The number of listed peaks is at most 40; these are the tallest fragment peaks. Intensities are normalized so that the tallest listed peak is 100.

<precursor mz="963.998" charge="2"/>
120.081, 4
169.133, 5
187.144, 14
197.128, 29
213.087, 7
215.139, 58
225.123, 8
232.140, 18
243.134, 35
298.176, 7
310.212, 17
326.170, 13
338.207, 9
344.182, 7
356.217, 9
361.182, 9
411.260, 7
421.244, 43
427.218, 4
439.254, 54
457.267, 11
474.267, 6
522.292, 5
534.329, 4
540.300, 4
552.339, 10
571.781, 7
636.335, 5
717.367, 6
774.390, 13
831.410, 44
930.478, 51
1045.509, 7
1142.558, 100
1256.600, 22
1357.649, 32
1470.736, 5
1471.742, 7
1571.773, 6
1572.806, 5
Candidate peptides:
1. EIITITNPDVGGGWLEGR [0.99]
Modifications: none | Elemental formula: C85H135N23O28 | Intensity explained: 76% | Bond coverage: 14 of 17 | Protein: Sorting nexin-9 (SNX9, Q9Y5X1) | Residues: 26-43 | Organism: Homo sapiens | Measured neutral mass: 1925.981 Da | Residues the ladder does not order: E1-I2, G13-W14, G17-R18
Assigned peaks:
120.081, 4 unknown
169.133, 5 unknown
187.144, 14 unknown
197.128, 29 unknown
213.087, 7 int(PD)
215.139, 58 a2
225.123, 8 b2-H2O
232.140, 18 y2
243.134, 35 b2
298.176, 7 unknown
310.212, 17 unknown
326.170, 13 unknown
338.207, 9 b3-H2O
344.182, 7 unknown
356.217, 9 b3
361.182, 9 y3
411.260, 7 unknown
421.244, 43 unknown
427.218, 4 unknown
439.254, 54 b4-H2O
457.267, 11 b4
474.267, 6 y4
522.292, 5 unknown
534.329, 4 unknown
540.300, 4 unknown
552.339, 10 b5-H2O
571.781, 7 y11²⁺
636.335, 5 unknown
717.367, 6 y6
774.390, 13 y7
831.410, 44 y8
930.478, 51 y9
1045.509, 7 y10
1142.558, 100 y11
1256.600, 22 y12
1357.649, 32 y13
1470.736, 5 y14
1471.742, 7 y14+i
1571.773, 6 y15
1572.806, 5 unknown

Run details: Origin (species): Homo sapiens. Fragmentation technique: HCD.